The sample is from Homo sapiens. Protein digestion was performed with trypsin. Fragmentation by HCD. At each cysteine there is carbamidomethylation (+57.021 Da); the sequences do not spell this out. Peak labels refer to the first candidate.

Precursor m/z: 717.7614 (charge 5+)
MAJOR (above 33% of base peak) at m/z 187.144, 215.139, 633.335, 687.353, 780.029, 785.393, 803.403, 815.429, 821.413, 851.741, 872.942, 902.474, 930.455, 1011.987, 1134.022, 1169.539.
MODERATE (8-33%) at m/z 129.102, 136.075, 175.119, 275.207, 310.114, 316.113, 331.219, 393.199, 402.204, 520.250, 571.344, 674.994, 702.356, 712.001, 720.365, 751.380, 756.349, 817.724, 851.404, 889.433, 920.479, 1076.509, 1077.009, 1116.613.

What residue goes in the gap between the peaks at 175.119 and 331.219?
Gap of 156.100 observed, consistent with residue mass 156.101 for arginine (R).

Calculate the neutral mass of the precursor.
Taking the proton mass 1.00728 off the m/z and then multiplying by 5 gives 3583.771 Da.

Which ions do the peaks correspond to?
175.119: y1, 331.219: y2, 687.353: y11++, 751.380: y12++, 815.429: y13++, 872.942: y14++, 930.455: y15++, 1011.987: y16++, 674.994: y16+++, 1076.509: y17++, 1134.022: y18++, 756.349: y18+++, 1169.539: y19++, 780.029: y19+++, 817.724: y20+++, 851.404: y21+++, 310.114: b2, 520.250: b4, 633.335: b5, 720.365: b6, 821.413: b7, 920.479: b8, 702.356: b6-H2O, 803.403: b7-H2O, 402.204: b7-H2O++, 902.474: b8-H2O, 187.144: int(IT-CO), 215.139: int(IT), 316.113: int(ADE), 136.075: imm(Y), 851.741: y21+++ isotope, 1077.009: y17++ isotope

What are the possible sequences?
(carb)-EHPILSTVITIADEYDDKQPLTSKEEEERR, probability 99%

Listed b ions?
b2, b4, b5, b6, b7 and b8.

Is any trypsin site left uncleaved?
Missed sites: 3, after K18, K24 and R29.

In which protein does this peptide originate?
Sodium/calcium exchanger 1 (SLC8A1, P32418), residues 668 to 697.

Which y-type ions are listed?
y1, y2, y11, y12, y13, y14, y15, y16, y17, y18, y19, y20 and y21.